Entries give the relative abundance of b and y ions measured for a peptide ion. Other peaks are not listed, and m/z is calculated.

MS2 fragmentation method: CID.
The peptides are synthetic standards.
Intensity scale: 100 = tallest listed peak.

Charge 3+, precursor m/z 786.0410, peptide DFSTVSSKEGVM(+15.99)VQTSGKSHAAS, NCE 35
{"mz": 903.936, "int": 100} y18++
{"mz": 724.315, "int": 68} b7
{"mz": 1047.510, "int": 51} y21++
{"mz": 845.411, "int": 47} y9
{"mz": 657.331, "int": 46} y7
{"mz": 744.363, "int": 46} y8
{"mz": 752.857, "int": 38} y15++
{"mz": 688.335, "int": 38} y14++
{"mz": 1003.994, "int": 33} y20++
{"mz": 953.470, "int": 32} y19++
{"mz": 1055.000, "int": 31} b20++
{"mz": 860.420, "int": 29} y17++
{"mz": 756.356, "int": 26} b14++
{"mz": 986.470, "int": 23} b19++
{"mz": 981.452, "int": 19} b9
{"mz": 816.904, "int": 19} y16++
{"mz": 610.290, "int": 19} y12++
{"mz": 973.470, "int": 17} y10
{"mz": 642.792, "int": 17} b12++
{"mz": 1038.474, "int": 16} b10
{"mz": 600.310, "int": 15} y6
{"mz": 637.283, "int": 15} b6
{"mz": 1137.542, "int": 15} b11
{"mz": 1072.538, "int": 15} y11
{"mz": 550.251, "int": 14} b5
{"mz": 806.880, "int": 13} b15++
{"mz": 852.410, "int": 11} b8
{"mz": 1090.518, "int": 11} b21++
{"mz": 263.103, "int": 10} b2
{"mz": 569.275, "int": 9} b11++
{"mz": 385.183, "int": 9} y4
{"mz": 536.773, "int": 9} y11++
{"mz": 1284.578, "int": 9} b12
{"mz": 878.907, "int": 8} b17++
{"mz": 942.954, "int": 7} b18++
{"mz": 472.215, "int": 6} y5
{"mz": 451.182, "int": 6} b4
{"mz": 350.135, "int": 5} b3
{"mz": 487.239, "int": 5} y10++
{"mz": 850.396, "int": 4} b16++
{"mz": 1383.646, "int": 4} b13
{"mz": 423.209, "int": 3} y9++
{"mz": 1219.574, "int": 3} y12
{"mz": 519.741, "int": 3} b10++
{"mz": 491.230, "int": 2} b9++
{"mz": 248.124, "int": 2} y3
{"mz": 329.169, "int": 2} y7++
{"mz": 1318.642, "int": 1} y13
{"mz": 1511.705, "int": 1} b14
{"mz": 1375.663, "int": 1} y14
{"mz": 1612.752, "int": 1} b15

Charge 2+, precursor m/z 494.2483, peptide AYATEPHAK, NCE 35
{"mz": 753.389, "int": 100} y7
{"mz": 682.352, "int": 49} y6
{"mz": 235.108, "int": 38} b2
{"mz": 452.262, "int": 31} y4
{"mz": 377.198, "int": 21} y7++
{"mz": 458.730, "int": 14} y8++
{"mz": 581.304, "int": 14} y5
{"mz": 306.145, "int": 12} b3
{"mz": 536.235, "int": 8} b5
{"mz": 770.347, "int": 7} b7
{"mz": 407.193, "int": 6} b4
{"mz": 841.384, "int": 6} b8
{"mz": 218.150, "int": 3} y2
{"mz": 355.209, "int": 2} y3
{"mz": 147.113, "int": 1} y1
{"mz": 341.680, "int": 1} y6++
{"mz": 291.156, "int": 1} y5++
{"mz": 916.452, "int": 1} y8
{"mz": 633.288, "int": 1} b6

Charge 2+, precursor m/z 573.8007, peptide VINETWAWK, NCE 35
{"mz": 934.442, "int": 100} y7
{"mz": 213.160, "int": 15} b2
{"mz": 691.356, "int": 12} y5
{"mz": 820.399, "int": 10} y6
{"mz": 590.309, "int": 9} y4
{"mz": 1000.489, "int": 8} b8
{"mz": 467.725, "int": 8} y7++
{"mz": 333.192, "int": 7} y2
{"mz": 404.229, "int": 6} y3
{"mz": 557.293, "int": 6} b5
{"mz": 456.245, "int": 6} b4
{"mz": 327.203, "int": 4} b3
{"mz": 814.409, "int": 4} b7
{"mz": 524.267, "int": 3} y8++
{"mz": 743.372, "int": 3} b6
{"mz": 1047.526, "int": 2} y8
{"mz": 410.703, "int": 1} y6++
{"mz": 346.182, "int": 1} y5++

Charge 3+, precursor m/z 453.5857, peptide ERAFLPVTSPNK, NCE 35
{"mz": 371.708, "int": 100} y7++
{"mz": 617.341, "int": 49} b5
{"mz": 546.288, "int": 41} y5
{"mz": 357.700, "int": 37} b6++
{"mz": 407.235, "int": 27} b7++
{"mz": 358.208, "int": 14} y3
{"mz": 742.409, "int": 13} y7
{"mz": 445.241, "int": 12} y4
{"mz": 309.174, "int": 12} b5++
{"mz": 645.357, "int": 6} y6
{"mz": 504.257, "int": 6} b4
{"mz": 273.648, "int": 4} y5++
{"mz": 813.462, "int": 3} b7
{"mz": 501.274, "int": 2} b9++
{"mz": 615.354, "int": 2} y11++
{"mz": 428.250, "int": 2} y8++
{"mz": 606.822, "int": 2} b11++
{"mz": 286.151, "int": 1} b2
{"mz": 147.113, "int": 1} y1
{"mz": 549.801, "int": 1} b10++
{"mz": 537.303, "int": 1} y10++
{"mz": 261.156, "int": 1} y2
{"mz": 223.124, "int": 1} y4++
{"mz": 323.182, "int": 1} y6++
{"mz": 457.758, "int": 1} b8++
{"mz": 252.632, "int": 1} b4++
{"mz": 714.393, "int": 1} b6
{"mz": 179.098, "int": 1} b3++
{"mz": 179.608, "int": 1} y3++
{"mz": 914.509, "int": 1} b8
{"mz": 855.493, "int": 1} y8
{"mz": 1002.562, "int": 1} y9
{"mz": 1001.541, "int": 1} b9
{"mz": 131.081, "int": 1} y2++
{"mz": 1098.594, "int": 1} b10

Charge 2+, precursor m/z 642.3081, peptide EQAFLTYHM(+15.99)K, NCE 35
{"mz": 695.318, "int": 100} y5
{"mz": 808.402, "int": 74} y6
{"mz": 1026.508, "int": 61} y8
{"mz": 955.471, "int": 45} y7
{"mz": 594.270, "int": 42} y4
{"mz": 294.148, "int": 34} y2
{"mz": 431.207, "int": 28} y3
{"mz": 990.468, "int": 26} b8
{"mz": 513.758, "int": 22} y8++
{"mz": 589.298, "int": 13} b5
{"mz": 478.239, "int": 12} y7++
{"mz": 329.146, "int": 11} b3
{"mz": 577.787, "int": 11} y9++
{"mz": 258.108, "int": 10} b2
{"mz": 569.255, "int": 10} b9++
{"mz": 1137.503, "int": 7} b9
{"mz": 476.214, "int": 7} b4
{"mz": 690.346, "int": 4} b6
{"mz": 853.409, "int": 4} b7
{"mz": 404.705, "int": 2} y6++
{"mz": 495.738, "int": 2} b8++
{"mz": 348.163, "int": 1} y5++
{"mz": 1154.566, "int": 1} y9

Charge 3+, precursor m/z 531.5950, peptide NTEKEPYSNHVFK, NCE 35
{"mz": 689.344, "int": 100} y11++
{"mz": 496.253, "int": 60} y8++
{"mz": 731.383, "int": 36} y6
{"mz": 723.836, "int": 34} b12++
{"mz": 624.822, "int": 33} y10++
{"mz": 739.867, "int": 29} y12++
{"mz": 366.195, "int": 18} y6++
{"mz": 602.278, "int": 16} b5
{"mz": 560.775, "int": 15} y9++
{"mz": 650.302, "int": 15} b11++
{"mz": 475.217, "int": 14} b8++
{"mz": 216.098, "int": 14} b2
{"mz": 294.181, "int": 14} y2
{"mz": 473.235, "int": 14} b4
{"mz": 644.352, "int": 13} y5
{"mz": 699.331, "int": 13} b6
{"mz": 600.768, "int": 12} b10++
{"mz": 991.500, "int": 9} y8
{"mz": 345.140, "int": 9} b3
{"mz": 431.701, "int": 8} b7++
{"mz": 862.394, "int": 7} b7
{"mz": 393.250, "int": 7} y3
{"mz": 350.169, "int": 6} b6++
{"mz": 894.447, "int": 4} y7
{"mz": 322.679, "int": 3} y5++
{"mz": 265.658, "int": 3} y4++
{"mz": 237.121, "int": 3} b4++
{"mz": 949.426, "int": 2} b8
{"mz": 197.128, "int": 2} y3++
{"mz": 1120.542, "int": 2} y9
{"mz": 1063.469, "int": 1} b9
{"mz": 530.309, "int": 1} y4
{"mz": 147.113, "int": 1} y1
{"mz": 532.238, "int": 1} b9++

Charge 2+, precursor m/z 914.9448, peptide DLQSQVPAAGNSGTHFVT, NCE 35
{"mz": 1158.554, "int": 100} y12
{"mz": 855.416, "int": 46} b17++
{"mz": 671.336, "int": 39} b6
{"mz": 1257.622, "int": 13} y13
{"mz": 800.889, "int": 7} y16++
{"mz": 990.464, "int": 7} y10
{"mz": 572.267, "int": 5} b5
{"mz": 805.882, "int": 4} b16++
{"mz": 1472.713, "int": 4} y15
{"mz": 839.426, "int": 3} b8
{"mz": 1168.559, "int": 3} b12
{"mz": 748.362, "int": 3} y7
{"mz": 661.330, "int": 2} y6
{"mz": 444.209, "int": 2} b4
{"mz": 357.177, "int": 2} b3
{"mz": 862.405, "int": 2} y8
{"mz": 1061.501, "int": 2} y11
{"mz": 1081.527, "int": 2} b11
{"mz": 857.431, "int": 2} y17++
{"mz": 736.860, "int": 2} y15++
{"mz": 1385.681, "int": 1} y14
{"mz": 967.484, "int": 1} b10
{"mz": 919.427, "int": 1} y9
{"mz": 768.389, "int": 1} b7
{"mz": 1326.628, "int": 1} b14
{"mz": 629.315, "int": 1} y13++
{"mz": 1463.687, "int": 1} b15
{"mz": 503.261, "int": 1} y4
{"mz": 732.347, "int": 1} b15++
{"mz": 366.202, "int": 1} y3
{"mz": 604.309, "int": 1} y5
{"mz": 1225.581, "int": 1} b13
{"mz": 579.781, "int": 1} y12++
{"mz": 693.344, "int": 1} y14++
{"mz": 1610.756, "int": 1} b16
{"mz": 460.217, "int": 1} y9++
{"mz": 531.254, "int": 1} y11++
{"mz": 1600.771, "int": 1} y16

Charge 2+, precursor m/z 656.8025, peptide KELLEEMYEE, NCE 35
{"mz": 1036.502, "int": 100} b8
{"mz": 1165.545, "int": 95} b9
{"mz": 613.356, "int": 76} b5
{"mz": 873.439, "int": 71} b7
{"mz": 484.313, "int": 46} b4
{"mz": 583.276, "int": 44} b9++
{"mz": 700.249, "int": 43} y5
{"mz": 742.398, "int": 39} b6
{"mz": 571.207, "int": 36} y4
{"mz": 440.166, "int": 33} y3
{"mz": 829.292, "int": 32} y6
{"mz": 942.376, "int": 25} y7
{"mz": 277.103, "int": 20} y2
{"mz": 371.229, "int": 16} b3
{"mz": 518.755, "int": 12} b8++
{"mz": 258.145, "int": 8} b2
{"mz": 1055.460, "int": 7} y8
{"mz": 437.223, "int": 3} b7++
{"mz": 1184.503, "int": 2} y9